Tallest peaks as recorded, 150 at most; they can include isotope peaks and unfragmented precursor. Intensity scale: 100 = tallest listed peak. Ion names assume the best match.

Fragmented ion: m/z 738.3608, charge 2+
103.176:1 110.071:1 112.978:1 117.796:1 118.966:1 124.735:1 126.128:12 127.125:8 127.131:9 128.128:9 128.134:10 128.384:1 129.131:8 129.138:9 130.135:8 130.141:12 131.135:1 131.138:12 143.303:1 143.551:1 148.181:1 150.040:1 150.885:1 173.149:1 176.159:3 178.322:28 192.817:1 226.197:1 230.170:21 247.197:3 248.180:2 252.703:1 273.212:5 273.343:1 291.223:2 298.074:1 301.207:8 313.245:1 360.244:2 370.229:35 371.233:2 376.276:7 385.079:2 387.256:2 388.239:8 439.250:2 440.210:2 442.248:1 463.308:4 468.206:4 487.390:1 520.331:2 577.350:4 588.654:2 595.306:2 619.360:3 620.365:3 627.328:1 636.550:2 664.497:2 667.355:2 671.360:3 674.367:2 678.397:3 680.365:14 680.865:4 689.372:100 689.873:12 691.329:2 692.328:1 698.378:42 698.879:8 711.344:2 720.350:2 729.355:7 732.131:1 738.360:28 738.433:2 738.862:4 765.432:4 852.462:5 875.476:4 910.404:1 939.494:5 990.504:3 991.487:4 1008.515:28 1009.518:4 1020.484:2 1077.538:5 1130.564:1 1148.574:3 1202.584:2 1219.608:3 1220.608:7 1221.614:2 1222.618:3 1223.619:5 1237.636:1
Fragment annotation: 376.276 (y1+ +K(+229.16)); 463.308 (y2+ +S); 520.331 (y3+ +G); 577.350 (y4+ +G); 678.397 (y5+ +T); 765.432 (y6+ +S); 852.462 (y7+ +S); 939.494 (y8+ +S); 301.207 (b1+ +(+229.16)-A); 388.239 (b2+ +S); 370.229 (b2-H2O+); 273.212 (a1+); 360.244 (a2+); 729.355 (parent-H2O++); 738.360 (parent++); 230.170 (cleaved tag); 126.128 (tag reporter); 127.125 (tag reporter); 127.131 (tag reporter); 128.128 (tag reporter); 128.134 (tag reporter); 129.131 (tag reporter); 129.138 (tag reporter); 130.135 (tag reporter); 130.141 (tag reporter); 131.135 (tag reporter); 131.138 (tag reporter); 371.233 (b2-H2O+ iso1); 738.862 (parent++ iso1)
Best candidate: (+229.16)-ASC(+45.99)SSSTGGSK(+229.16)
Chance of being right: 0.90
PTMs: a TMT 6/10/11-plex tag on the N-terminus, methylthio (MMTS) blocking on C3 and a TMT 6/10/11-plex tag on K11
Theoretical neutral mass: 1474.7162 Da
Error: -6.2 ppm
Cleavages seen: 10 of 10
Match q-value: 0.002
From protein: Glycogen [starch] synthase, muscle (Gys1, Q9Z1E4)
Location: 697-707
Species: Mus musculus
Neutral mass: 1474.707 Da
Order not fixed by the main ion series: none

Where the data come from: Sample: Mus musculus. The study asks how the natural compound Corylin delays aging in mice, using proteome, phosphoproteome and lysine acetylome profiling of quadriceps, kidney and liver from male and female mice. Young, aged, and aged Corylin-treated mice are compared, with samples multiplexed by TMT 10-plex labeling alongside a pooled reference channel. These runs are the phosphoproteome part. Recorded for this sample: strain: C57BL/6J; material: quadriceps muscle; extract: TiO2 phosphopeptide enrichment (acetyl-lysine flow-through); sex: male; mixed groups: young, aged, aged + Corylin, pooled reference. For digestion, trypsin was used. The measurements were made on Orbitrap Fusion Lumos.